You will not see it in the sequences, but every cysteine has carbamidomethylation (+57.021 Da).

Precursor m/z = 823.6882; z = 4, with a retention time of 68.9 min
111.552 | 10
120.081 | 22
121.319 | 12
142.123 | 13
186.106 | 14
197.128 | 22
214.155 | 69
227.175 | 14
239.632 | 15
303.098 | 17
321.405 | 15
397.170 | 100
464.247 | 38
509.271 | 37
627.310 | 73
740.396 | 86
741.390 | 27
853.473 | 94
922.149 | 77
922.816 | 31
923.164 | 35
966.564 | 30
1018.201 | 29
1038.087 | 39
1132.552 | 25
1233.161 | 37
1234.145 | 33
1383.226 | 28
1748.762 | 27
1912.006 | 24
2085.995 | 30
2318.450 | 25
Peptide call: QIDGIGSGVNFQLNNQHKFNILILYSTTR picked at isotope +1 [55%] / QIDGIGSGVN(deam)FQLNNQHKFNILILYSTTR [20%] / QIDGIGSGVNFQ(deam)LNNQHKFNILILYSTTR [5%]
Fragment annotation (best match):
b4-NH3	397.170
y7	853.473
y6	740.396
y24³⁺	922.149
y5	627.310
a2	214.155
y17²⁺	1038.087
y4	464.247
b5-H2O	509.271
y8	966.564
imm. F	120.081
internal-IL	227.175

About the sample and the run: The biological source of the sample is Homo sapiens. The digesting enzyme was trypsin. Fragment ions were generated by HCD.